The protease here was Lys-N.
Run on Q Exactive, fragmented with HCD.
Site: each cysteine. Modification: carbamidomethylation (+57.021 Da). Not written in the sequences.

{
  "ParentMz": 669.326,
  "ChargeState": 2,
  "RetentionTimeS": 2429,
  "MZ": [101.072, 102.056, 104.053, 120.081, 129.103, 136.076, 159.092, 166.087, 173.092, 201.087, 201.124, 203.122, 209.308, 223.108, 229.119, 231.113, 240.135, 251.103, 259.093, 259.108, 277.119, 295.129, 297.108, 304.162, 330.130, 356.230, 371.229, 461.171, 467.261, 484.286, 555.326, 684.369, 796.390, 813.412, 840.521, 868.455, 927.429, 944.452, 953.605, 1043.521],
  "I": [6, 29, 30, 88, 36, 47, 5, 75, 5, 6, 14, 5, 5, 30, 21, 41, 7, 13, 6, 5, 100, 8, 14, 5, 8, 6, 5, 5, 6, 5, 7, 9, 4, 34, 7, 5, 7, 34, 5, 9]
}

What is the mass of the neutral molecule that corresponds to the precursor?
Multiplying (m/z − 1.00728) by 2 gives a neutral mass of 1336.637 Da.

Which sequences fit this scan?
KNIQAEEMVEF
Confidence: 0.99

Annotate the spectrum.
277.119 [y(2)-H2O] | 120.081 [F immonium] | 166.087 [y(1)] | 944.452 [b(8)] | 813.412 [b(7)] | 104.053 [M immonium] | 102.056 [E immonium] | 229.119 [int. VE] | 201.124 [int. VE-CO] | 1043.521 [b(9)] | 684.369 [b(6)] | 330.130 [int. AEE] | 295.129 [y(2)] | 555.326 [b(5)] | 927.429 [b(8)-NH3] | 356.230 [b(3)] | 201.087 [int. AE] | 467.261 [b(4)-NH3] | 259.093 [int. EE] | 101.072 [Q immonium] | 484.286 [b(4)] | 173.092 [int. AE-CO] | 461.171 [int. AEEM] | 796.390 [b(7)-NH3]

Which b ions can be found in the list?
b3, b4, b5, b6, b7, b8 and b9.

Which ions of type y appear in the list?
y1 and y2.

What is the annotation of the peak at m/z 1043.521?
The ion at m/z 1043.521 is b(9), corresponding to the first 9 residues (KNIQAEEMV), charge 1+.